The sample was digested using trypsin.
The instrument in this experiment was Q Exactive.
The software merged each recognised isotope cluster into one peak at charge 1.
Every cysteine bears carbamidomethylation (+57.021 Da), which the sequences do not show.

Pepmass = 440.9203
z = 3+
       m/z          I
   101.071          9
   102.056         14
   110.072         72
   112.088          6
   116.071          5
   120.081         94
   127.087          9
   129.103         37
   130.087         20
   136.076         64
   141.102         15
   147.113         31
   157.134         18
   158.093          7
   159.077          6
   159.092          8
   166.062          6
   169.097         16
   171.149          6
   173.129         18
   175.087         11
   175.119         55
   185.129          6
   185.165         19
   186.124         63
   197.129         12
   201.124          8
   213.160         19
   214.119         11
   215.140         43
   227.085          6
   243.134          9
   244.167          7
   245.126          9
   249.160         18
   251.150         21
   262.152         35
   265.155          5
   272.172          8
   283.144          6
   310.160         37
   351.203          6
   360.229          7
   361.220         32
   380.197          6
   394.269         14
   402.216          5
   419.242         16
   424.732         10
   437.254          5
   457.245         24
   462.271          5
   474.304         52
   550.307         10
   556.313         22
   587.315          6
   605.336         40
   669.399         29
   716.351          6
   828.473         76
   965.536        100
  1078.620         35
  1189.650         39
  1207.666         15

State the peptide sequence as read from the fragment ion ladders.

For the precursor at m/z 440.9203 in charge state 3+, the neutral mass is 1319.739 Da.

The y-ion series, read from the C-terminus, with a start of 19.018 (water plus a proton):
y1 175.119: +156.101 = R
y2 262.152: +87.033 = S
y3 361.220: +99.068 = V
y4 474.304: +113.084 = L/I
y5 828.473: +354.169 = K(+226.08)
y6 965.536: +137.063 = H
y7 1078.620: +113.084 = L/I
y8 1207.666: +129.046 = E
What remains between the final y ion and the whole peptide (MH+)? 113.08 = L/I

So the match is LELHK(+226.08)LVSR, and its mass works out to 1319.738 Da. The mass differences alone cannot distinguish L from I.

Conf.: fairly high
Matched peaks:
m/z 102.056: E immonium
m/z 110.072: H immonium
m/z 112.088: R-NH3 immonium
m/z 158.093: y1-NH3
m/z 175.119: y1
m/z 185.165: int LV-CO
m/z 213.160: int LV
m/z 215.140: a2
m/z 243.134: b2
m/z 245.126: y2-NH3
m/z 251.150: int LH
m/z 262.152: y2
m/z 361.220: y3
m/z 474.304: y4
m/z 828.473: y5
m/z 965.536: y6
m/z 1078.620: y7
m/z 1189.650: y8-H2O
m/z 1207.666: y8